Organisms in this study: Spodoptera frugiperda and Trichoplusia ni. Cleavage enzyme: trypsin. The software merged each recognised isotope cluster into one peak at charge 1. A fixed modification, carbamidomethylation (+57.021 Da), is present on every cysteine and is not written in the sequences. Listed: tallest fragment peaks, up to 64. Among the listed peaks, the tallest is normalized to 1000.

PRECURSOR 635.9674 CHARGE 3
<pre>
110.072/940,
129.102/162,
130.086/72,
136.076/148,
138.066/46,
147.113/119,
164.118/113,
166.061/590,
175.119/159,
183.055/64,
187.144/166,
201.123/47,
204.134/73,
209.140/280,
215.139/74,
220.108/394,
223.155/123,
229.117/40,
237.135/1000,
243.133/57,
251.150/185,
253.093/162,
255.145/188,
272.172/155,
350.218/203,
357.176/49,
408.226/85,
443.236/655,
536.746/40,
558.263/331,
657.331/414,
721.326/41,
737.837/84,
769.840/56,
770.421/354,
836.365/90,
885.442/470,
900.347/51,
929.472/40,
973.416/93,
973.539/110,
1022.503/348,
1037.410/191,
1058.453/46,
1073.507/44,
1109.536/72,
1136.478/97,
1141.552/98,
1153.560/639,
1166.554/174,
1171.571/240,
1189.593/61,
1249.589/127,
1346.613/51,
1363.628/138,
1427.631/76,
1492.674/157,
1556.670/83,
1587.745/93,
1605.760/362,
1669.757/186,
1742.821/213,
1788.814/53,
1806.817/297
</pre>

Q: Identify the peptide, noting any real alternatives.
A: VHLENM[Oxidation]GSHDIVDGNPR (0.99)

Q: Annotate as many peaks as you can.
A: 237.135 (b2) | 110.072 (imm H) | 443.236 (y4) | 885.442 (y8) | 657.331 (y6) | 1605.760 (y15-CH4SO) | 770.421 (y7) | 1022.503 (y9) | 558.263 (y5) | 1806.817 (y16) | 209.140 (a2) | 1742.821 (y16-CH4SO) | 350.218 (b3) | 255.145 (y2-NH3) | 1669.757 (y15) | 251.150 (int. HL) | 1166.554 (y11) | 253.093 (int. HD) | 175.119 (y1) | 1492.674 (y14-CH4SO) | 272.172 (y2) | 1363.628 (y13-CH4SO) | 1249.589 (y12-CH4SO) | 223.155 (int. HL-CO) | 1136.478 (b10) | 1556.670 (y14) | 1427.631 (y13) | 215.139 (int. LE-CO) | 1109.536 (y10) | 243.133 (int. LE) | 769.840 (y14-H2O++) | 1788.814 (y16-H2O) | 357.176 (int. LEN) | 201.123 (int. DI-CO) | 229.117 (int. DI)

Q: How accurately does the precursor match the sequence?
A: With a calculated m/z of 635.9672, the error comes to +0.2 ppm.

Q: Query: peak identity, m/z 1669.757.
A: The peak at m/z 1669.757 is y15: the last 15 residues (LENMGSHDIVDGNPR), charge 1+.

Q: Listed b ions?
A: b2, b3 and b10.

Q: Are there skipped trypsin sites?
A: The peptide contains none.